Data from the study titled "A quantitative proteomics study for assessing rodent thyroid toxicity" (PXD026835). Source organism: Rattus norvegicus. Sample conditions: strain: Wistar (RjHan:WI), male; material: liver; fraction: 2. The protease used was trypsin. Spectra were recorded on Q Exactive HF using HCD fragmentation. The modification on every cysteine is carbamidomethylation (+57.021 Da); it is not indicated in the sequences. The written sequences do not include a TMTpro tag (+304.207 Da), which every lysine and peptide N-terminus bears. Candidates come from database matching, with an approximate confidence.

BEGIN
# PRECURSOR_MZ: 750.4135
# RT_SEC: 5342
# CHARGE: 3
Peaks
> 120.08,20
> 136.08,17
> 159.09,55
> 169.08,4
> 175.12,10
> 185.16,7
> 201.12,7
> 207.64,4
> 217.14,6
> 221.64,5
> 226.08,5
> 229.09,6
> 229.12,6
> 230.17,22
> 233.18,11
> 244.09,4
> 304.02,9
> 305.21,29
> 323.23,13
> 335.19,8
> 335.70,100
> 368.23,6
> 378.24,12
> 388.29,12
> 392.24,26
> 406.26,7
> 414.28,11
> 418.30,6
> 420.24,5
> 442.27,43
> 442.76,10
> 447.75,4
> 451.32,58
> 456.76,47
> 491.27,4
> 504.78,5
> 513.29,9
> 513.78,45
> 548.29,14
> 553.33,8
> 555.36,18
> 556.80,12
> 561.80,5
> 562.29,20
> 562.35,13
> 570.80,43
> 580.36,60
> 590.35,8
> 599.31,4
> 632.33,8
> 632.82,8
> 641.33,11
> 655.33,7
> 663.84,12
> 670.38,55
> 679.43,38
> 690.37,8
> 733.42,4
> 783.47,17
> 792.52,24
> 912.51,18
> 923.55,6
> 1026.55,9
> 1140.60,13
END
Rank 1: HLDLENNWMLVEK
Confidence: 0.99
Elemental formula: C89[13C]14H163N21[15N]4O28S
Calculated mass: 2248.2171 Da
Precursor mass error: +0.7 ppm
Intensity explained: 74%
Cleavages seen: 12 of 12
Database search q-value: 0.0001
Observed mass: 2248.219 Da
Residues the ladder does not order: none
Fragment matches: 335.70 -> b3++; 580.36 -> y2; 451.32 -> y1; 670.38 -> b3; 159.09 -> immonium W; 456.76 -> b5++; 513.78 -> b6++; 570.80 -> b7++; 442.27 -> b1; 679.43 -> y3; 305.21 -> intact tag; 392.24 -> b4++; 792.52 -> y4; 562.29 -> b7-NH3++; 555.36 -> b2; 912.51 -> b5; 783.47 -> b4; 562.35 -> y2-H2O; 1140.60 -> b7; 663.84 -> b8++; 414.28 -> a1; 1026.55 -> b6; 201.12 -> internal LD-CO; 655.33 -> b8-NH3++; 229.12 -> internal LD; 923.55 -> y5; 229.09 -> internal NN; 221.64 -> b1++; 504.78 -> b6-H2O++; 226.08 -> internal EN-H2O; 561.80 -> b7-H2O++; 244.09 -> internal EN; 447.75 -> b5-H2O++